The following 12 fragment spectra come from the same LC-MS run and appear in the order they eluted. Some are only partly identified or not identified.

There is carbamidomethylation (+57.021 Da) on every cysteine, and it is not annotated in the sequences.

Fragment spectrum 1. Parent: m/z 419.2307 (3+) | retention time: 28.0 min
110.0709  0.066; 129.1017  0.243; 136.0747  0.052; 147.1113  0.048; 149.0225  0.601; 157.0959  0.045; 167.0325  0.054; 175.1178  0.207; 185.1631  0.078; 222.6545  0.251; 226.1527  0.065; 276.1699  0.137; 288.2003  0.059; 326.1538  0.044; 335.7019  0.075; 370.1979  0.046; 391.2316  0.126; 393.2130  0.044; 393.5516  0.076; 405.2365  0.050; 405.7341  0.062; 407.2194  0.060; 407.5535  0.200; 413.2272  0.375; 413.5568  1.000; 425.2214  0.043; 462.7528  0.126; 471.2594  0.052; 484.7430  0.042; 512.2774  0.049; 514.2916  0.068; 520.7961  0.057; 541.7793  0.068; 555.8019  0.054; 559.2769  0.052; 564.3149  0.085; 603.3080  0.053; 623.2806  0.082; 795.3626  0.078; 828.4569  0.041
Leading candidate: QSVDRPELRR (confidence 0.99)
Intensity explained: 48% | Bonds covered: 6 of 9 | Organism: Homo sapiens
Peak identities:
110.0709  0.066 none; 129.1017  0.243 none; 136.0747  0.052 none; 147.1113  0.048 none; 149.0225  0.601 none; 157.0959  0.045 none; 167.0325  0.054 none; 175.1178  0.207 y1; 185.1631  0.078 none; 222.6545  0.251 y3^2; 226.1527  0.065 none; 276.1699  0.137 none; 288.2003  0.059 none; 326.1538  0.044 none; 335.7019  0.075 y5^2; 370.1979  0.046 none; 391.2316  0.126 none; 393.2130  0.044 none; 393.5516  0.076 none; 405.2365  0.050 y6-NH3^2; 405.7341  0.062 none; 407.2194  0.060 none; 407.5535  0.200 none; 413.2272  0.375 prec-H2O^3; 413.5568  1.000 prec-NH3^3; 425.2214  0.043 none; 462.7528  0.126 y7-NH3^2; 471.2594  0.052 y7^2; 484.7430  0.042 none; 512.2774  0.049 none; 514.2916  0.068 none; 520.7961  0.057 y8^2; 541.7793  0.068 none; 555.8019  0.054 y9-NH3^2; 559.2769  0.052 none; 564.3149  0.085 y9^2; 603.3080  0.053 none; 623.2806  0.082 none; 795.3626  0.078 b7-NH3; 828.4569  0.041 none

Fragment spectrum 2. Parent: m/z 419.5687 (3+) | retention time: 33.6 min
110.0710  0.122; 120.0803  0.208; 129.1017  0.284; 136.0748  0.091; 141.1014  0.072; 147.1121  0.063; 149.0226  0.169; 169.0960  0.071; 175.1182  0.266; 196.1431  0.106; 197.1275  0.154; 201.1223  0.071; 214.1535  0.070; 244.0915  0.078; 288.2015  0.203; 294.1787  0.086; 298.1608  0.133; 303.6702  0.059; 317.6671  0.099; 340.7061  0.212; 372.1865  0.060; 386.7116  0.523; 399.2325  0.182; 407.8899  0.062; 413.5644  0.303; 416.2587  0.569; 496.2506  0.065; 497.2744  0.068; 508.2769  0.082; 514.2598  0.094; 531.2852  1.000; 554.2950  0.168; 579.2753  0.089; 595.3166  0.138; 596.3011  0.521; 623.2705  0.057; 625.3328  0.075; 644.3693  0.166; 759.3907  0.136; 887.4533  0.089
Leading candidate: QIKQDLDQLR (confidence 0.99)
Intensity explained: 58% | Bonds covered: 8 of 9 | Organism: Homo sapiens
Peak identities:
110.0710  0.122 none; 120.0803  0.208 none; 129.1017  0.284 none; 136.0748  0.091 none; 141.1014  0.072 none; 147.1121  0.063 none; 149.0226  0.169 none; 169.0960  0.071 none; 175.1182  0.266 y1; 196.1431  0.106 none; 197.1275  0.154 none; 201.1223  0.071 none; 214.1535  0.070 a2; 244.0915  0.078 internal QD; 288.2015  0.203 y2; 294.1787  0.086 none; 298.1608  0.133 b5-H2O^2; 303.6702  0.059 none; 317.6671  0.099 none; 340.7061  0.212 none; 372.1865  0.060 internal KQD; 386.7116  0.523 none; 399.2325  0.182 y3-NH3; 407.8899  0.062 none; 413.5644  0.303 prec-H2O^3; 416.2587  0.569 y3; 496.2506  0.065 none; 497.2744  0.068 none; 508.2769  0.082 y8^2; 514.2598  0.094 y4-NH3; 531.2852  1.000 y4; 554.2950  0.168 none; 579.2753  0.089 none; 595.3166  0.138 b5-H2O; 596.3011  0.521 b5-NH3; 623.2705  0.057 none; 625.3328  0.075 none; 644.3693  0.166 y5; 759.3907  0.136 y6; 887.4533  0.089 y7

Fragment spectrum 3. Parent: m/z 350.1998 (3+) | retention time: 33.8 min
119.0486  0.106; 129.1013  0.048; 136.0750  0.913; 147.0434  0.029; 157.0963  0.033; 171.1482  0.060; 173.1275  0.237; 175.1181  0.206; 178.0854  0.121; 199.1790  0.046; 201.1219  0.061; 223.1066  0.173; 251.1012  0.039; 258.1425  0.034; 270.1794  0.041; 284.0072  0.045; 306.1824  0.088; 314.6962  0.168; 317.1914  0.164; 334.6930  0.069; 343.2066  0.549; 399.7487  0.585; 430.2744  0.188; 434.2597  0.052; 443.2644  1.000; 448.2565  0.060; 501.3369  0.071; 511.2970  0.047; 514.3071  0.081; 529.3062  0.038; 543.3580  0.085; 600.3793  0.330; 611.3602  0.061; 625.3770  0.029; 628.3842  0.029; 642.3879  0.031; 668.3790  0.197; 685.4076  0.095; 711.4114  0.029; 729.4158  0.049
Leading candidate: YSLGPSLRR (confidence 0.99)
Intensity explained: 74% | Bonds covered: 5 of 8 | Organism: Homo sapiens
Peak identities:
119.0486  0.106 none; 129.1013  0.048 none; 136.0750  0.913 Imm-Y; 147.0434  0.029 none; 157.0963  0.033 none; 171.1482  0.060 none; 173.1275  0.237 internal SL-CO; 175.1181  0.206 y1; 178.0854  0.121 none; 199.1790  0.046 none; 201.1219  0.061 internal SL; 223.1066  0.173 a2; 251.1012  0.039 b2; 258.1425  0.034 internal SLG; 270.1794  0.041 none; 284.0072  0.045 none; 306.1824  0.088 y5-NH3^2; 314.6962  0.168 y5^2; 317.1914  0.164 none; 334.6930  0.069 y6-NH3^2; 343.2066  0.549 y6^2; 399.7487  0.585 y7^2; 430.2744  0.188 none; 434.2597  0.052 y8-H2O^2; 443.2644  1.000 y8^2; 448.2565  0.060 none; 501.3369  0.071 none; 511.2970  0.047 none; 514.3071  0.081 y4-NH3; 529.3062  0.038 none; 543.3580  0.085 none; 600.3793  0.330 none; 611.3602  0.061 y5-NH3; 625.3770  0.029 none; 628.3842  0.029 y5; 642.3879  0.031 none; 668.3790  0.197 y6-NH3; 685.4076  0.095 y6; 711.4114  0.029 none; 729.4158  0.049 none

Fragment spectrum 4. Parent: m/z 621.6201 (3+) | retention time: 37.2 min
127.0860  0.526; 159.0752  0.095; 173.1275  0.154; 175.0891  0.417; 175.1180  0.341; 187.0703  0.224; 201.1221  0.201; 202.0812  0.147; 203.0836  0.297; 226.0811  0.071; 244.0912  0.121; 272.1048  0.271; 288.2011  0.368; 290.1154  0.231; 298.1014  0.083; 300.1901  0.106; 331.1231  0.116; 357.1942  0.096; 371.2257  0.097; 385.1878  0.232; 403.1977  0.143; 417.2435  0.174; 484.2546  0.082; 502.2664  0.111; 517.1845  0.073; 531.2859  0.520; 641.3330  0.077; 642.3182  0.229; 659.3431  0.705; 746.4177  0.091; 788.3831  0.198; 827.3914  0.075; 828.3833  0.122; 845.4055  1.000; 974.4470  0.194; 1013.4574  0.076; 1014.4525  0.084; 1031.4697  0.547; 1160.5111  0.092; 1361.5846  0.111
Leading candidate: AMSLVSNEGEGEQNEIR (confidence 0.99)
Intensity explained: 89% | Bonds covered: 14 of 16 | Organism: Homo sapiens
Peak identities:
127.0860  0.526 none; 159.0752  0.095 internal EG-CO; 173.1275  0.154 internal SL-CO; 175.0891  0.417 a2; 175.1180  0.341 y1; 187.0703  0.224 internal EG; 201.1221  0.201 internal SL; 202.0812  0.147 internal SN; 203.0836  0.297 b2; 226.0811  0.071 internal NE-H2O; 244.0912  0.121 internal NE; 272.1048  0.271 b3-H2O; 288.2011  0.368 y2; 290.1154  0.231 b3; 298.1014  0.083 none; 300.1901  0.106 internal SLV; 331.1231  0.116 internal SNE; 357.1942  0.096 none; 371.2257  0.097 none; 385.1878  0.232 b4-H2O; 403.1977  0.143 b4; 417.2435  0.174 y3; 484.2546  0.082 b5-H2O; 502.2664  0.111 b5; 517.1845  0.073 none; 531.2859  0.520 y4; 641.3330  0.077 y5-H2O; 642.3182  0.229 y5-NH3; 659.3431  0.705 y5; 746.4177  0.091 none; 788.3831  0.198 y6; 827.3914  0.075 y7-H2O; 828.3833  0.122 y7-NH3; 845.4055  1.000 y7; 974.4470  0.194 y8; 1013.4574  0.076 y9-H2O; 1014.4525  0.084 y9-H2O 13C; 1031.4697  0.547 y9; 1160.5111  0.092 y10; 1361.5846  0.111 y12

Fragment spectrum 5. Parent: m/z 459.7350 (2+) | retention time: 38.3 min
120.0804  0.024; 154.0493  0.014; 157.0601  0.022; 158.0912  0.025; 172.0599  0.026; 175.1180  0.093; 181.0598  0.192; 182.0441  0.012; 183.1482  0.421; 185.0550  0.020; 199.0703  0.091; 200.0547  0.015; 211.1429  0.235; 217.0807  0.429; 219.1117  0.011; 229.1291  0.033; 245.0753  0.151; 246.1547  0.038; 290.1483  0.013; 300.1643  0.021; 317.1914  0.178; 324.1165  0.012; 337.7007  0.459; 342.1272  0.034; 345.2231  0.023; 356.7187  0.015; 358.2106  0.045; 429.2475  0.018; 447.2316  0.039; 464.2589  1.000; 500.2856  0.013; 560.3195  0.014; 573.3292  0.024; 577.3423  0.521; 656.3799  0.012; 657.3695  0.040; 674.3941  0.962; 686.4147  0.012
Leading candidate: DEPLFAAR (confidence 0.99)
Intensity explained: 91% | Bonds covered: 6 of 7 | Organism: Homo sapiens
Peak identities:
120.0804  0.024 Imm-F; 154.0493  0.014 none; 157.0601  0.022 none; 158.0912  0.025 y1-NH3; 172.0599  0.026 none; 175.1180  0.093 y1; 181.0598  0.192 none; 182.0441  0.012 none; 183.1482  0.421 internal PL-CO; 185.0550  0.020 none; 199.0703  0.091 none; 200.0547  0.015 none; 211.1429  0.235 internal PL; 217.0807  0.429 a2; 219.1117  0.011 internal FA; 229.1291  0.033 y2-NH3; 245.0753  0.151 b2; 246.1547  0.038 y2; 290.1483  0.013 internal FAA; 300.1643  0.021 y3-NH3; 317.1914  0.178 y3; 324.1165  0.012 b3-H2O; 337.7007  0.459 y6^2; 342.1272  0.034 b3; 345.2231  0.023 none; 356.7187  0.015 none; 358.2106  0.045 internal PLF; 429.2475  0.018 internal PLFA; 447.2316  0.039 y4-NH3; 464.2589  1.000 y4; 500.2856  0.013 internal PLFAA; 560.3195  0.014 y5-NH3; 573.3292  0.024 none; 577.3423  0.521 y5; 656.3799  0.012 none; 657.3695  0.040 y6-NH3; 674.3941  0.962 y6; 686.4147  0.012 none

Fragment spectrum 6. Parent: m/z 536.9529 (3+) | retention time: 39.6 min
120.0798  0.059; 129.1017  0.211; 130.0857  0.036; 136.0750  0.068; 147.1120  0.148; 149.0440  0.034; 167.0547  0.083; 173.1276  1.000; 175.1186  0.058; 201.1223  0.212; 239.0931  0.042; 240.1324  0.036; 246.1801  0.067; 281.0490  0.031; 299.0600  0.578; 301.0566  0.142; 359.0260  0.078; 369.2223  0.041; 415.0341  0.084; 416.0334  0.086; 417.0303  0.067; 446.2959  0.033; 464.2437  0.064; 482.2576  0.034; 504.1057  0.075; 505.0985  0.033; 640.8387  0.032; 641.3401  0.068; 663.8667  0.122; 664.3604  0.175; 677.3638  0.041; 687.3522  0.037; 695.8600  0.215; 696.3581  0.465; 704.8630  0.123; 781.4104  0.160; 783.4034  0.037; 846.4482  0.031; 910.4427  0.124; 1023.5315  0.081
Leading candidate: SLQEKLESTM[Oxidation]SLVK (confidence 0.99)
Intensity explained: 57% | Bonds covered: 8 of 13 | Organism: Homo sapiens
Peak identities:
120.0798  0.059 none; 129.1017  0.211 y1-H2O; 130.0857  0.036 y1-NH3; 136.0750  0.068 none; 147.1120  0.148 y1; 149.0440  0.034 none; 167.0547  0.083 none; 173.1276  1.000 a2; 175.1186  0.058 none; 201.1223  0.212 b2; 239.0931  0.042 none; 240.1324  0.036 none; 246.1801  0.067 y2; 281.0490  0.031 none; 299.0600  0.578 none; 301.0566  0.142 none; 359.0260  0.078 none; 369.2223  0.041 none; 415.0341  0.084 none; 416.0334  0.086 none; 417.0303  0.067 none; 446.2959  0.033 y4; 464.2437  0.064 none; 482.2576  0.034 none; 504.1057  0.075 none; 505.0985  0.033 none; 640.8387  0.032 y11^2; 641.3401  0.068 none; 663.8667  0.122 none; 664.3604  0.175 none; 677.3638  0.041 none; 687.3522  0.037 none; 695.8600  0.215 y12-H2O^2; 696.3581  0.465 y12-NH3^2; 704.8630  0.123 y12^2; 781.4104  0.160 y7; 783.4034  0.037 none; 846.4482  0.031 y8-CH4SO; 910.4427  0.124 y8; 1023.5315  0.081 y9

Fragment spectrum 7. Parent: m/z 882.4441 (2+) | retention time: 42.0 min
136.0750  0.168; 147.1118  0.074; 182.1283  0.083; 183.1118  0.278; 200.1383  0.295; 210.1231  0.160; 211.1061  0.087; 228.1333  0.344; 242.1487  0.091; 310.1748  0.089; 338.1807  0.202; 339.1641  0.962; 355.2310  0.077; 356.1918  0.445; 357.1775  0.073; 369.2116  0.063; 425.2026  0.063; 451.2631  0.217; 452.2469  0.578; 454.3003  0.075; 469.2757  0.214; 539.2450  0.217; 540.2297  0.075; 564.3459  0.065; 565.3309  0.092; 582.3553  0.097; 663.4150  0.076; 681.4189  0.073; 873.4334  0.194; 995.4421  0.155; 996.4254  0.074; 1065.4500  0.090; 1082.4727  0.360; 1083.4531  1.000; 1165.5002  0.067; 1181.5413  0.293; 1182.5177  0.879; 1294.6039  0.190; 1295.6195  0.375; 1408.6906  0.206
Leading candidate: QVQLLVSNQDVDN[Deamidated]YK (confidence 0.65); or QVQLLVSN[Deamidated]QDVDNYK (confidence 0.25); or QVQLLVSNQ[Deamidated]DVDNYK (confidence 0.10)
Localization is not certain.
Organism: Homo sapiens
Peak identities for the first candidate:
136.0750  0.168 Imm-Y; 147.1118  0.074 y1; 182.1283  0.083 none; 183.1118  0.278 none; 200.1383  0.295 a2; 210.1231  0.160 b2-H2O; 211.1061  0.087 b2-NH3; 228.1333  0.344 b2; 242.1487  0.091 internal QL; 310.1748  0.089 y2; 338.1807  0.202 b3-H2O; 339.1641  0.962 b3-NH3; 355.2310  0.077 internal QLL; 356.1918  0.445 b3; 357.1775  0.073 none; 369.2116  0.063 none; 425.2026  0.063 y3; 451.2631  0.217 b4-H2O; 452.2469  0.578 b4-NH3; 454.3003  0.075 internal VQLL; 469.2757  0.214 b4; 539.2450  0.217 none; 540.2297  0.075 y4; 564.3459  0.065 b5-H2O; 565.3309  0.092 b5-NH3; 582.3553  0.097 b5; 663.4150  0.076 b6-H2O; 681.4189  0.073 b6; 873.4334  0.194 prec-H2O^2; 995.4421  0.155 none; 996.4254  0.074 y8; 1065.4500  0.090 y9-H2O; 1082.4727  0.360 none; 1083.4531  1.000 y9; 1165.5002  0.067 y10-NH3; 1181.5413  0.293 none; 1182.5177  0.879 y10; 1294.6039  0.190 none; 1295.6195  0.375 y11; 1408.6906  0.206 y12

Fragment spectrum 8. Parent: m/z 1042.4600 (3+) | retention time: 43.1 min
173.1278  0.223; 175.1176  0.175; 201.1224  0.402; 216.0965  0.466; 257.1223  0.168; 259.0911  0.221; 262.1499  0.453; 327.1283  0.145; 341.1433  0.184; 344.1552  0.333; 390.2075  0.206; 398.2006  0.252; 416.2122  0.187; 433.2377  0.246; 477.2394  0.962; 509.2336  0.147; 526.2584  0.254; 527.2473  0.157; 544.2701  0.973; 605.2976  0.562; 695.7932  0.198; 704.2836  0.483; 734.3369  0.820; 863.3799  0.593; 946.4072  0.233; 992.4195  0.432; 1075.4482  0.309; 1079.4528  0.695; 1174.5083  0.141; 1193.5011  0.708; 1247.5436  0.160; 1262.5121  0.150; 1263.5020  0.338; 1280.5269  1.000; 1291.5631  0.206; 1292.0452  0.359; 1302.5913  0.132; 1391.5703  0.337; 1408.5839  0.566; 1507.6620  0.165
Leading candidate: SLSQQPQDTFDLEEVQSNSEEEQSQSR (confidence 0.99)
Intensity explained: 88% | Bonds covered: 17 of 26 | Organism: Homo sapiens
Peak identities:
173.1278  0.223 a2; 175.1176  0.175 y1; 201.1224  0.402 b2; 216.0965  0.466 internal SQ; 257.1223  0.168 internal QQ; 259.0911  0.221 internal EE; 262.1499  0.453 y2; 327.1283  0.145 none; 341.1433  0.184 internal PQD; 344.1552  0.333 internal SQQ; 390.2075  0.206 y3; 398.2006  0.252 b4-H2O; 416.2122  0.187 b4; 433.2377  0.246 none; 477.2394  0.962 y4; 509.2336  0.147 none; 526.2584  0.254 b5-H2O; 527.2473  0.157 b5-NH3; 544.2701  0.973 b5; 605.2976  0.562 y5; 695.7932  0.198 y12-H2O^2; 704.2836  0.483 internal PQDTFD; 734.3369  0.820 y6; 863.3799  0.593 y7; 946.4072  0.233 none; 992.4195  0.432 y8; 1075.4482  0.309 none; 1079.4528  0.695 y9; 1174.5083  0.141 none; 1193.5011  0.708 y10; 1247.5436  0.160 b11; 1262.5121  0.150 y11-H2O; 1263.5020  0.338 y11-NH3; 1280.5269  1.000 y11; 1291.5631  0.206 y22^2; 1292.0452  0.359 none; 1302.5913  0.132 none; 1391.5703  0.337 y12-NH3; 1408.5839  0.566 y12; 1507.6620  0.165 y13

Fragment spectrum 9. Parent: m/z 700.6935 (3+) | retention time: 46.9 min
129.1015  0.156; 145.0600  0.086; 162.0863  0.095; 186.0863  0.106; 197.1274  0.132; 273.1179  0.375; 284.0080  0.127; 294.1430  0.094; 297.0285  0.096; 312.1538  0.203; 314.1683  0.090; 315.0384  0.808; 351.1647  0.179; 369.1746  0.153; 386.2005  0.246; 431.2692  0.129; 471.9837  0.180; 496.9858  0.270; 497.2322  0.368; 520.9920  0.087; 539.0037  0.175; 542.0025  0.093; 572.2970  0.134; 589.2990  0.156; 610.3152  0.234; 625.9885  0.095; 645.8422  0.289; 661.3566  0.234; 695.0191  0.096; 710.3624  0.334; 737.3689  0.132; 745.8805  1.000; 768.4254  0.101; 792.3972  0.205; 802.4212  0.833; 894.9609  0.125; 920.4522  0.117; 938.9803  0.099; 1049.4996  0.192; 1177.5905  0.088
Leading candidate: [Gln->pyro-Glu]-QLSGQLAELKEQMTEQRK (confidence 0.99)
Intensity explained: 74% | Bonds covered: 13 of 17 | Organism: Homo sapiens
Peak identities:
129.1015  0.156 y1-H2O; 145.0600  0.086 internal SG; 162.0863  0.095 none; 186.0863  0.106 internal GQ; 197.1274  0.132 a2; 273.1179  0.375 internal SGQ; 284.0080  0.127 none; 294.1430  0.094 b3-H2O; 297.0285  0.096 none; 312.1538  0.203 b3; 314.1683  0.090 internal LAE; 315.0384  0.808 none; 351.1647  0.179 b4-H2O; 369.1746  0.153 b4; 386.2005  0.246 internal KEQ; 431.2692  0.129 y3; 471.9837  0.180 none; 496.9858  0.270 none; 497.2322  0.368 b5; 520.9920  0.087 none; 539.0037  0.175 none; 542.0025  0.093 none; 572.2970  0.134 none; 589.2990  0.156 y9^2; 610.3152  0.234 b6; 625.9885  0.095 y16^3; 645.8422  0.289 y10^2; 661.3566  0.234 y5; 695.0191  0.096 prec-NH3^3; 710.3624  0.334 y11^2; 737.3689  0.132 y12-NH3^2; 745.8805  1.000 y12^2; 768.4254  0.101 none; 792.3972  0.205 y6; 802.4212  0.833 y13^2; 894.9609  0.125 y15^2; 920.4522  0.117 y7; 938.9803  0.099 none; 1049.4996  0.192 y8; 1177.5905  0.088 y9

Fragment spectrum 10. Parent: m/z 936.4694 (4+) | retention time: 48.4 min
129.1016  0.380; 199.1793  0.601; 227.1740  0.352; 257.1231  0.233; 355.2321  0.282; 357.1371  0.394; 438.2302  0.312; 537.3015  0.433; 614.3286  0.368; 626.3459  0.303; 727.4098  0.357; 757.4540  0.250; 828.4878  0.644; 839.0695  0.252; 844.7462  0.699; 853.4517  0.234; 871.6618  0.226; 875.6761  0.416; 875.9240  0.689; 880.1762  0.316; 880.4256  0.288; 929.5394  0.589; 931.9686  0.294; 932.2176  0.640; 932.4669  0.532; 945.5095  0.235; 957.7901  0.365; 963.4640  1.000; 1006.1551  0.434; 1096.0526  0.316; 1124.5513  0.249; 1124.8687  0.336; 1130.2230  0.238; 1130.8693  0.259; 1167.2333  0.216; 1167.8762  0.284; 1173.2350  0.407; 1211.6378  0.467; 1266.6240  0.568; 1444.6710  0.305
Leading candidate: LLQQMLKPGSDPDEGDEALKYYANHTAQIEIVR (confidence 0.90)
Intensity explained: 66% | Bonds covered: 13 of 32 | Organism: Homo sapiens
Peak identities:
129.1016  0.380 none; 199.1793  0.601 a2; 227.1740  0.352 b2; 257.1231  0.233 internal QQ; 355.2321  0.282 b3; 357.1371  0.394 internal PGSD; 438.2302  0.312 none; 537.3015  0.433 none; 614.3286  0.368 b5; 626.3459  0.303 y11^2; 727.4098  0.357 b6; 757.4540  0.250 y6; 828.4878  0.644 y7; 839.0695  0.252 none; 844.7462  0.699 y22^3; 853.4517  0.234 y14^2; 871.6618  0.226 none; 875.6761  0.416 none; 875.9240  0.689 none; 880.1762  0.316 none; 880.4256  0.288 none; 929.5394  0.589 y8; 931.9686  0.294 prec-H2O^4; 932.2176  0.640 prec-NH3^4; 932.4669  0.532 prec-NH3^4 13C; 945.5095  0.235 y16^2; 957.7901  0.365 none; 963.4640  1.000 y26^3; 1006.1551  0.434 y27^3; 1096.0526  0.316 y19^2; 1124.5513  0.249 none; 1124.8687  0.336 none; 1130.2230  0.238 y30^3; 1130.8693  0.259 none; 1167.2333  0.216 none; 1167.8762  0.284 none; 1173.2350  0.407 none; 1211.6378  0.467 b11; 1266.6240  0.568 y22^2; 1444.6710  0.305 y26^2

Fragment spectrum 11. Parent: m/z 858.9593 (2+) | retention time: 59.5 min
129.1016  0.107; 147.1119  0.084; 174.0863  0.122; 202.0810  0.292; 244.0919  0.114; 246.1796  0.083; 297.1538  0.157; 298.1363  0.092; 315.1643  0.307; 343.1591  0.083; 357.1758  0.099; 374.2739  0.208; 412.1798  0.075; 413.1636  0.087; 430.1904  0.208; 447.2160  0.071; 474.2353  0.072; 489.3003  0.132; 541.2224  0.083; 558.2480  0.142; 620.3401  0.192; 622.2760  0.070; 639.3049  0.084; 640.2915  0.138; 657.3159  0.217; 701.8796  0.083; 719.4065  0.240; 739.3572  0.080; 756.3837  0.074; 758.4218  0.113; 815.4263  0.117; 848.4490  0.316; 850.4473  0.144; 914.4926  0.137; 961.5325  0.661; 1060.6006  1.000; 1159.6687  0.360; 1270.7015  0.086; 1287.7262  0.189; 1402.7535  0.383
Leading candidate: NSLDQVVLEVMDKVK (confidence 0.99)
Intensity explained: 95% | Bonds covered: 13 of 14 | Organism: Homo sapiens
Peak identities:
129.1016  0.107 y1-H2O; 147.1119  0.084 y1; 174.0863  0.122 a2; 202.0810  0.292 b2; 244.0919  0.114 internal DQ; 246.1796  0.083 y2; 297.1538  0.157 b3-H2O; 298.1363  0.092 b3-NH3; 315.1643  0.307 b3; 343.1591  0.083 internal DQV; 357.1758  0.099 internal LDQ; 374.2739  0.208 y3; 412.1798  0.075 b4-H2O; 413.1636  0.087 b4-NH3; 430.1904  0.208 b4; 447.2160  0.071 none; 474.2353  0.072 internal VMDK; 489.3003  0.132 y4; 541.2224  0.083 b5-NH3; 558.2480  0.142 b5; 620.3401  0.192 y5; 622.2760  0.070 none; 639.3049  0.084 b6-H2O; 640.2915  0.138 b6-NH3; 657.3159  0.217 b6; 701.8796  0.083 y12^2; 719.4065  0.240 y6; 739.3572  0.080 b7-NH3; 756.3837  0.074 b7; 758.4218  0.113 y13^2; 815.4263  0.117 none; 848.4490  0.316 y7; 850.4473  0.144 prec-NH3^2; 914.4926  0.137 none; 961.5325  0.661 y8; 1060.6006  1.000 y9; 1159.6687  0.360 y10; 1270.7015  0.086 y11-NH3; 1287.7262  0.189 y11; 1402.7535  0.383 y12

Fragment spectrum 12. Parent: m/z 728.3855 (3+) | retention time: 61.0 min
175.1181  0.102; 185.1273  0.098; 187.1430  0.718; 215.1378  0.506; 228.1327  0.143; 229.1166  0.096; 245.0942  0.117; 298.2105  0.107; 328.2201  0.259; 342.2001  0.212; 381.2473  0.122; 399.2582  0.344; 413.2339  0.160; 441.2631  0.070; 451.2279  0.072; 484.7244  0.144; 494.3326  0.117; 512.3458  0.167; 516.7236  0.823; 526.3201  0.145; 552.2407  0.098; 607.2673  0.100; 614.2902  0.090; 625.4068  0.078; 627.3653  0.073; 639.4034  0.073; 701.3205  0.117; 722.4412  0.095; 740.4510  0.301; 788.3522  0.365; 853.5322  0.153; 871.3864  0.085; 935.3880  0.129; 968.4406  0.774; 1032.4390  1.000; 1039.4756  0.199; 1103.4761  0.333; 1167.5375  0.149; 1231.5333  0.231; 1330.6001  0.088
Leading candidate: TLLAILDIVQAPM[Oxidation]SSYFER (confidence 0.99)
Intensity explained: 95% | Bonds covered: 15 of 18 | Organism: Homo sapiens
Peak identities:
175.1181  0.102 y1; 185.1273  0.098 internal LA; 187.1430  0.718 a2; 215.1378  0.506 b2; 228.1327  0.143 internal VQ; 229.1166  0.096 internal LD; 245.0942  0.117 internal PM[Oxidation]; 298.2105  0.107 internal LLA; 328.2201  0.259 b3; 342.2001  0.212 internal ILD; 381.2473  0.122 b4-H2O; 399.2582  0.344 b4; 413.2339  0.160 internal AILD; 441.2631  0.070 none; 451.2279  0.072 y3; 484.7244  0.144 y8-CH4SO^2; 494.3326  0.117 b5-H2O; 512.3458  0.167 b5; 516.7236  0.823 y8^2; 526.3201  0.145 none; 552.2407  0.098 y9^2; 607.2673  0.100 y10-H2O^2; 614.2902  0.090 y4; 625.4068  0.078 none; 627.3653  0.073 none; 639.4034  0.073 none; 701.3205  0.117 y5; 722.4412  0.095 b7-H2O; 740.4510  0.301 b7; 788.3522  0.365 y6; 853.5322  0.153 b8; 871.3864  0.085 y7-CH4SO; 935.3880  0.129 y7; 968.4406  0.774 y8-CH4SO; 1032.4390  1.000 y8; 1039.4756  0.199 y9-CH4SO; 1103.4761  0.333 y9; 1167.5375  0.149 y10-CH4SO; 1231.5333  0.231 y10; 1330.6001  0.088 y11

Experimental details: Sample organism: Homo sapiens. The digestion used trypsin. The data were collected using HCD fragmentation.